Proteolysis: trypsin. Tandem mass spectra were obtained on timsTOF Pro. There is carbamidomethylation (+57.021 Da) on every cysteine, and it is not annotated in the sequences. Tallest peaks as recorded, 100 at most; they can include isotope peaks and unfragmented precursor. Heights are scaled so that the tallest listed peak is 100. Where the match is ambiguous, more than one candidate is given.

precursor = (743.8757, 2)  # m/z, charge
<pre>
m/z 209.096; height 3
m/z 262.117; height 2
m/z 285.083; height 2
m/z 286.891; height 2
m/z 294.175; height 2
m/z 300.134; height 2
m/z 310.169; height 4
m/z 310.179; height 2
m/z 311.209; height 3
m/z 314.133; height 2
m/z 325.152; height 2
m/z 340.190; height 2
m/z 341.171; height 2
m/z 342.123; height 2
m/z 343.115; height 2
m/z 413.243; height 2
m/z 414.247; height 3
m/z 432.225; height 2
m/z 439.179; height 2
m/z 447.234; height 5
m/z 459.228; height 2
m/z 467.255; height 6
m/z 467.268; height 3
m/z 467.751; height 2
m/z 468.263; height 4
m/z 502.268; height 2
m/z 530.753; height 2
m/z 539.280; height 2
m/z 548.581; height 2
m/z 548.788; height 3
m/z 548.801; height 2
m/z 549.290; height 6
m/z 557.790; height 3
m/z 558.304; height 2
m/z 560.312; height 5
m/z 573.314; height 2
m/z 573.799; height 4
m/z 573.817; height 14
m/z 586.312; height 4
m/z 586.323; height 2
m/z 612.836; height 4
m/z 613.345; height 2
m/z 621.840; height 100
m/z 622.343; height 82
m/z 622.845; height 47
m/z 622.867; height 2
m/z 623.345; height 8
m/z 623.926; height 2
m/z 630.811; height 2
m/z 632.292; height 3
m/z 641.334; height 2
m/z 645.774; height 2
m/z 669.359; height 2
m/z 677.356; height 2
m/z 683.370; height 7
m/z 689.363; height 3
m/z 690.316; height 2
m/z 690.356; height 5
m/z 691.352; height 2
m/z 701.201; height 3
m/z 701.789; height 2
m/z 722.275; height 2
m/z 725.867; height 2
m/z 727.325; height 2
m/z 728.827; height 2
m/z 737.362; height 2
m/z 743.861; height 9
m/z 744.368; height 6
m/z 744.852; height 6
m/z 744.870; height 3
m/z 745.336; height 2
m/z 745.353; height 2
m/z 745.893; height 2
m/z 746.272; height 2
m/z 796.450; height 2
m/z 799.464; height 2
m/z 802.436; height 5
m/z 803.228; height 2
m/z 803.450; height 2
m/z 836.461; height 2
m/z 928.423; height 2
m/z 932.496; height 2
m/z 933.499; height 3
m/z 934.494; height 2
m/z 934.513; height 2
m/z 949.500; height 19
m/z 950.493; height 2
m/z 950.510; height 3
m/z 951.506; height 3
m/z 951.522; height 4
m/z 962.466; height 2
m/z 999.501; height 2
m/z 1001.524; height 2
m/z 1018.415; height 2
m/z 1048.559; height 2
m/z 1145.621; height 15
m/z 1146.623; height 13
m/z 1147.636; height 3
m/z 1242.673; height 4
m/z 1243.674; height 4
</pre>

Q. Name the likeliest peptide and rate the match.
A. DEPPVFLEIHYK
Posterior probability: 0.99
Other possibilities: none

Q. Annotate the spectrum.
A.
| m/z | ion |
|---|---|
| 294.175 | int(PPV) |
| 310.169 | y2 |
| 314.133 | a3 |
| 342.123 | b3 |
| 439.179 | b4 |
| 447.234 | y3 |
| 560.312 | y4 |
| 573.314 | y9^2+ |
| 586.312 | int(PVFLE) |
| 612.836 | y10-18^2+ |
| 621.840 | y10^2+ |
| 622.343 | y10^2+ 13C |
| 622.845 | y10^2+ 13C2 |
| 623.345 | y10^2+ 13C3 |
| 677.356 | y11-18^2+ |
| 683.370 | int(PPVFLE) |
| 802.436 | y6 |
| 949.500 | y7 |
| 950.510 | y7 13C |
| 951.506 | y7 13C2 |
| 1048.559 | y8 |
| 1145.621 | y9 |
| 1146.623 | y9 13C |
| 1147.636 | y9 13C2 |
| 1242.673 | y10 |
| 1243.674 | y10 13C |

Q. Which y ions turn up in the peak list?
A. y2, y3, y4, y6, y7, y8, y9 and y10.